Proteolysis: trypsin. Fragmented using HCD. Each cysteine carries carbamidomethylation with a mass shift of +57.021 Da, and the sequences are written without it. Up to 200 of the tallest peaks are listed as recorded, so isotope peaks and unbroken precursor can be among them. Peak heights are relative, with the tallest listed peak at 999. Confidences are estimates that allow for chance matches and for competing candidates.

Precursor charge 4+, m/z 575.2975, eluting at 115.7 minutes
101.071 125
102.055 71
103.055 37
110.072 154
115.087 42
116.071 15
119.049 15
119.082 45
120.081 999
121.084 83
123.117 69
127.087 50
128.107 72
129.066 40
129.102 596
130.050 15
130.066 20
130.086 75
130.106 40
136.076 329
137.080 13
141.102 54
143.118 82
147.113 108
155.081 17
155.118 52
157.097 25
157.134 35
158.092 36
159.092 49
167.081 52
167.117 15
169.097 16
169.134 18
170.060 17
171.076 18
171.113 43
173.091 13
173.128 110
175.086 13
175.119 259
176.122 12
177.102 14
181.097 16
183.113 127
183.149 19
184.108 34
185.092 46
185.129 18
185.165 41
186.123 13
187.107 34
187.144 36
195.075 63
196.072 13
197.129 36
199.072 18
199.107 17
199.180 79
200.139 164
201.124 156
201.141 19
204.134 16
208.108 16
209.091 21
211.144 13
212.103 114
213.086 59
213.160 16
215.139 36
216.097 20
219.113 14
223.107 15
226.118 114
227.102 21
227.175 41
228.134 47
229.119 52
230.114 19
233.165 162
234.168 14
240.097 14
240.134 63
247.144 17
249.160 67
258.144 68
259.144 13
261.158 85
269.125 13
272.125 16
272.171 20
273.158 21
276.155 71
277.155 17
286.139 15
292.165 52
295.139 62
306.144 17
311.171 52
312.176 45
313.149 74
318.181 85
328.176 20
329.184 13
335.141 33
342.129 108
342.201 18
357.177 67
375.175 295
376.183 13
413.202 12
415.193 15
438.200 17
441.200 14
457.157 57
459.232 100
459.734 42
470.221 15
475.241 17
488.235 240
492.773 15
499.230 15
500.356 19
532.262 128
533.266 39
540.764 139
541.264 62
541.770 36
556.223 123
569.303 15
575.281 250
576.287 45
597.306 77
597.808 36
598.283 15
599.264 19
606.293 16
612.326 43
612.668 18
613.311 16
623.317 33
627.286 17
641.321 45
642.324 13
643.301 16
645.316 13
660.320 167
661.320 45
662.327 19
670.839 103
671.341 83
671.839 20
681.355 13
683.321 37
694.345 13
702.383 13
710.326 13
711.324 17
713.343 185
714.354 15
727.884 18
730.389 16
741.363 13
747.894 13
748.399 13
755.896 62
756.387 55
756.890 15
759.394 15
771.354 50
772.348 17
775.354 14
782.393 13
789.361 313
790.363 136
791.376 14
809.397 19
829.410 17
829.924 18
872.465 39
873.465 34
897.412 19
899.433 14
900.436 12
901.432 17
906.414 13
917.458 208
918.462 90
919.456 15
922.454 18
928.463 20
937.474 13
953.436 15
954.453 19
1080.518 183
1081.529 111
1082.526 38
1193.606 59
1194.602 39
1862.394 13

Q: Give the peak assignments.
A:
101.07: immonium Q
102.06: immonium E
110.07: immonium H
120.08: immonium F
121.08: immonium F M+1
136.08: immonium Y
137.08: immonium Y M+1
143.12: int. GL-CO
158.09: y(1)-NH3
171.11: int. GL
173.13: a(2)
175.12: y(1)
176.12: y(1) M+1
183.11: b(2)-H2O
184.11: int. PN-CO
201.12: b(2)
212.10: int. PN
216.10: int. NT
226.12: int. QP
230.11: int. TQ
233.17: int. LF-CO
234.17: int. LF-CO M+1
240.13: int. KE-H2O
249.16: int. LY-CO
258.14: int. KE
261.16: int. LF
277.16: int. LY
292.17: int. YK
295.14: int. PNT-H2O
306.14: int. TFG
311.17: b(3)-H2O
313.15: int. PNT
318.18: int. FGL
329.18: b(3)
459.23: y(7)++
459.73: y(7)++ M+1
475.24: y(3)
532.26: y(4)
533.27: y(4) M+1
540.76: y(8)++
541.26: y(8)++ M+1
541.77: y(8)++ M+2
597.31: y(9)++
597.81: y(9)++ M+1
623.32: b(6)-H2O
641.32: b(6)
642.32: b(6) M+1
660.32: y(5)
661.32: y(5) M+1
662.33: y(5) M+2
670.84: y(10)++
671.34: y(10)++ M+1
671.84: y(10)++ M+2
755.90: y(12)++
789.36: y(6)
790.36: y(6) M+1
917.46: y(7)
918.46: y(7) M+1
928.46: y(15)-NH3++
1080.52: y(8)
1081.53: y(8) M+1
1082.53: y(8) M+2
1193.61: y(9)
1194.60: y(9) M+1

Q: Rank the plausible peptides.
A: VTQPNTFGLFLYKEQGYHR
Probability: 0.99